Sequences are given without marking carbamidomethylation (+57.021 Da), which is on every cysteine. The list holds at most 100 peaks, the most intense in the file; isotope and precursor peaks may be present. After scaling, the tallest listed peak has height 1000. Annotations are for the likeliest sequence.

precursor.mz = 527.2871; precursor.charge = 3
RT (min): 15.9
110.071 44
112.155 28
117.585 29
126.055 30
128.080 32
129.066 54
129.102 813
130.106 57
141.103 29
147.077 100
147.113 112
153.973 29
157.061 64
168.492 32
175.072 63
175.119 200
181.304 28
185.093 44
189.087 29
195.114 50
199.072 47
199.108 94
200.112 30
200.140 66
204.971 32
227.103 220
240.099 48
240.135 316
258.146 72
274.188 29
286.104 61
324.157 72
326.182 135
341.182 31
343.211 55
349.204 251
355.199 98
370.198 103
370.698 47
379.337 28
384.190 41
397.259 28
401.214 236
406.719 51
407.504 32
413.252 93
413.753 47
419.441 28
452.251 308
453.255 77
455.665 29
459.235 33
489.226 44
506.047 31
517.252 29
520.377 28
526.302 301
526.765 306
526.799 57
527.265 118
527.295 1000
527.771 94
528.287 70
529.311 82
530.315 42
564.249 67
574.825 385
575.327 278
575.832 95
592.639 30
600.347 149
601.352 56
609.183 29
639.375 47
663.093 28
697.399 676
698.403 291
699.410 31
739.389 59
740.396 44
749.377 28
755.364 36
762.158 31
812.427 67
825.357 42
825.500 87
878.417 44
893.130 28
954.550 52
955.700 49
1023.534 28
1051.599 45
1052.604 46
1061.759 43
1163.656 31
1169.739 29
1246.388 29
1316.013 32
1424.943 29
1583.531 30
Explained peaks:
y1: 175.119
y3: 401.214
y4: 529.311
y5: 600.347
y6: 697.399
y6^2: 349.204
y7: 825.500
y7^2: 413.252
y8: 954.550
y9: 1051.599
y10^2: 574.825
b2: 175.072
b7: 755.364
y3-NH3: 384.190
b2-H2O: 157.061
b3-H2O: 286.104
a2: 147.077
PPE internal: 324.157
EKP internal: 355.199
EKPP internal: 452.251
y7^2 13C: 413.753
EKPP internal 13C: 453.255
y4 13C: 530.315
y10^2 13C: 575.327
y10^2 13C2: 575.832
y5 13C: 601.352
y6 13C: 698.403
y6 13C2: 699.410
y9 13C: 1052.604
Candidates: {"SSEKPPEKPAKPER": "near certain, 99%"}
Modifications: none
Theoretical neutral mass: 1578.8366 Da
Error: +1.8 ppm
Organism: Homo sapiens
Observed mass: 1578.839 Da
Order not fixed by the main ion series: E3-K4, P12-E13

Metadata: Source organism: Homo sapiens. Sample details: clinical group: histologically normal; time: adult; material: frontal cortex; extract: basic reversed-phase peptide fractionation; method: basic reversed-phase fractionation, LTQ Orbitrap Elite; fraction: 08. Fragmented using HCD.